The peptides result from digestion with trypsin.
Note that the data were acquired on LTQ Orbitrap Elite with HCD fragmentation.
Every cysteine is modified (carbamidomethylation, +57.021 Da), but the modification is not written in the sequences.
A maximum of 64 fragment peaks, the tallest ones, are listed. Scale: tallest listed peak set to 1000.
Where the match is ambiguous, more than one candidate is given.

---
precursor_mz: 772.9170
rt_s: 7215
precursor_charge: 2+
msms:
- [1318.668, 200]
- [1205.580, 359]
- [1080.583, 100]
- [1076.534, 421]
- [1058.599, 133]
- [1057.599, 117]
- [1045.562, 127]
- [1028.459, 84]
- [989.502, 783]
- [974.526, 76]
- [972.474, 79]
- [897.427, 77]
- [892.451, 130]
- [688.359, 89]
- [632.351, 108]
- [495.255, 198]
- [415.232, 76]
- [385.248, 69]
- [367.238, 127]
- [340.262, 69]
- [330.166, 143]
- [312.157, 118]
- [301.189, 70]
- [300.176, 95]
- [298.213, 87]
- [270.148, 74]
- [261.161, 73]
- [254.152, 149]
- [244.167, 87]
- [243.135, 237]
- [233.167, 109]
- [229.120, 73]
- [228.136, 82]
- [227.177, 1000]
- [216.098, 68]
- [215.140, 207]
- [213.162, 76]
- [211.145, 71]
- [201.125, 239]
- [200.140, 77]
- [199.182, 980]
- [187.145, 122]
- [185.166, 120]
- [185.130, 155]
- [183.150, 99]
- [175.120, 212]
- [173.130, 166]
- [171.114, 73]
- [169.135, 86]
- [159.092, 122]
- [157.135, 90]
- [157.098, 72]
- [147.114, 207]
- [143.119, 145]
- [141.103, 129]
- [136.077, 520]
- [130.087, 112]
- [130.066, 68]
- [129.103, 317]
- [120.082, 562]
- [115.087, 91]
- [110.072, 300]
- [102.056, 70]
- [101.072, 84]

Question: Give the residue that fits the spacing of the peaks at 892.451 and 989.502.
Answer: Measured gap 97.051 versus residue mass 97.053: a match to proline (P).

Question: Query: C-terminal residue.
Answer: Arginine, R.

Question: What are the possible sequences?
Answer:
1. LLIESPGFNNWVR (prob. 0.99)

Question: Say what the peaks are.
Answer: 175.120: y(1); 688.359: y(5); 892.451: y(7); 989.502: y(8); 495.255: y(8)^2; 1076.534: y(9); 1205.580: y(10); 1318.668: y(11); 227.177: b(2); 340.262: b(3); 972.474: y(8)-NH3; 199.182: a(2); 215.140: int. IE-CO; 243.135: int. IE; 312.157: int. IES-H2O; 330.166: int. IES; 102.056: Imm-E; 120.082: Imm-F; 159.092: Imm-W
Likely also present: LIASIASNAVDIVEK (2+, m/z 771.94): 147.114: y(1); 298.213: b(3); 385.248: b(4); 974.526: y(9); 1045.562: y(10)